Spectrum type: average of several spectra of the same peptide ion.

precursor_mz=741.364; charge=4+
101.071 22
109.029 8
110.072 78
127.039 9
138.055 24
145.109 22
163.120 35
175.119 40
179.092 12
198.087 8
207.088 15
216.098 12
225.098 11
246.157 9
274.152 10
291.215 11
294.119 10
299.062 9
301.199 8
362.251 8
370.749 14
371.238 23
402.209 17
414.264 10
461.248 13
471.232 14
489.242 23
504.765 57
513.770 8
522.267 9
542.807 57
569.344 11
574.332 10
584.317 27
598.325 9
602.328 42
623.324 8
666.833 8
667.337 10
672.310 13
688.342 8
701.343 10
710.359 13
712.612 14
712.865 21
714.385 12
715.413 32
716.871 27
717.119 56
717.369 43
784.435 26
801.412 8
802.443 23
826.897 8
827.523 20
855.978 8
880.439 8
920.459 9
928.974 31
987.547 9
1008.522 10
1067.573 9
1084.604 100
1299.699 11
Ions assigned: 175.119 -> y1, 371.238 -> y3, 370.749 -> y5++, 827.523 -> y6, 414.264 -> y6++, 987.547 -> y7, 1084.604 -> y8, 542.807 -> y8++, 1299.699 -> y10, 714.385 -> y11++, 801.412 -> y13++, 880.439 -> y15++, 928.974 -> y16++, 274.152 -> b1, 402.209 -> b3, 489.242 -> b4, 602.328 -> b5, 715.413 -> b6, 802.443 -> b7, 1067.573 -> y8-NH3, 598.325 -> y9-NH3++, 920.459 -> y16-NH3++, 471.232 -> b4-H2O, 584.317 -> b5-H2O, 784.435 -> b7-H2O, 461.248 -> b8-H2O++, 1008.522 -> b9-H3PO4, 504.765 -> b9-H3PO4++, 672.310 -> b12-H2O++, 826.897 -> b16-H3PO4++, 246.157 -> a1, 574.332 -> a5, 716.871 -> precursor-H3PO4++++, 198.087 -> int. SQ-H2O, 207.088 -> int. SH-H2O, 216.098 -> int. SQ, 225.098 -> int. SH, 101.071 -> imm. Q, 110.072 -> imm. H, 145.109 -> whole tag, 717.119 -> precursor-H3PO4++++ isotope, 717.369 -> precursor-H3PO4++++ 2nd isotope
Candidates, best first:
  (+144.10)-EGASLLSHS(+79.97)PGTSSQSQPC(+57.02)SPK(+144.10)PVR (confidence 0.90)
  (+144.10)-EGASLLS(+79.97)HSPGTSSQSQPC(+57.02)SPK(+144.10)PVR (confidence 0.05)
PTMs: an iTRAQ 4-plex tag on the N-terminus, phosphorylation on S9, carbamidomethylation on C19 and an iTRAQ 4-plex tag on K22
Elemental formula: C115[13C]6H201N36[15N]2O44PS
Calculated mass: 2961.4259 Da
Explained intensity: 79%
Cleavages seen: 17 of 24
Protein: mRNA (2'-O-methyladenosine-N(6)-)-methyltransferase (Pcif1, P59114)
Residues the ladder does not order: G2-A3, H8-S9, G11-T12, S16-Q17, P21-K22, P23-V24

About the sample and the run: Organism(s): Mus musculus. Peptide fragmentation: HCD.